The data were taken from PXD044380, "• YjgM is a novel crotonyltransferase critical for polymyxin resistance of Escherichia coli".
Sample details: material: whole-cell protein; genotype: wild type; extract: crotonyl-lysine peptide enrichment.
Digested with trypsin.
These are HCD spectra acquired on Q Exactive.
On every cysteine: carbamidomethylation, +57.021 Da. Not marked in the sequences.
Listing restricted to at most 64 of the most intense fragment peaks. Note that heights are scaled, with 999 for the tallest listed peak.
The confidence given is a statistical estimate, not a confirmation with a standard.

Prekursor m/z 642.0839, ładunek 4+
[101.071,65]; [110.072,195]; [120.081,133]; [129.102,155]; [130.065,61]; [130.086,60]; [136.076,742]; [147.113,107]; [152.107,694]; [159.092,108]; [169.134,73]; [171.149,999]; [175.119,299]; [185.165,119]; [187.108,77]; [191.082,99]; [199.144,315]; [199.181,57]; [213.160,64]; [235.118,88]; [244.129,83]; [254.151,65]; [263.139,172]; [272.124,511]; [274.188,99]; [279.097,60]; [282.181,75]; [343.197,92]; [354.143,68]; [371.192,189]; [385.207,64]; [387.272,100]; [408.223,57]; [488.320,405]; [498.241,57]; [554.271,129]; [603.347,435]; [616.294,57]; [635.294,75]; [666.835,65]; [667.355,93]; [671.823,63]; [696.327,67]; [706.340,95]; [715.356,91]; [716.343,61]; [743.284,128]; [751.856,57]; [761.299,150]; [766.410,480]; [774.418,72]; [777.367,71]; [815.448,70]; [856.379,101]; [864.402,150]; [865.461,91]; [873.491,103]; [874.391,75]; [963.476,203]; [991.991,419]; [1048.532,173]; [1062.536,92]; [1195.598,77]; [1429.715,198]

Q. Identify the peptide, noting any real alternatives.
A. {"VVGDVIGK[Crotonyl]YHPHGDSAVYDTIVR": "almost certain, 99%"}

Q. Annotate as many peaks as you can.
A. 110.072 -> imm. H; 136.076 -> imm. Y; 171.149 -> a2; 175.119 -> y1; 185.165 -> int VI-28; 199.144 -> b2; 213.160 -> int VI; 235.118 -> int HP; 254.151 -> int GK[Crotonyl]; 263.139 -> int VY; 272.124 -> int VGD; 274.188 -> y2; 279.097 -> int YD; 343.197 -> a4; 371.192 -> b4; 385.207 -> int GDVI; 387.272 -> y3; 488.320 -> y4; 554.271 -> int GK[Crotonyl]YH; 603.347 -> y5; 666.835 -> y12^2; 715.356 -> y13^2; 766.410 -> y6; 963.476 -> y16^2; 991.991 -> y17^2; 1048.532 -> y18^2; 1195.598 -> y11; 1429.715 -> y13

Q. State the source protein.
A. DNA gyrase subunit A (gyrA, P0AES4), residues 69 to 91.

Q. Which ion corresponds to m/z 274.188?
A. The ion observed at m/z 274.188 is y2. It represents the last 2 residues (VR), charge 1+.

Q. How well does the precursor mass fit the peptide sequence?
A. Using the theoretical m/z of 642.0829, one obtains an error of +1.6 ppm.

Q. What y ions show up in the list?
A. y1, y2, y3, y4, y5, y6, y11, y12, y13, y16, y17 and y18.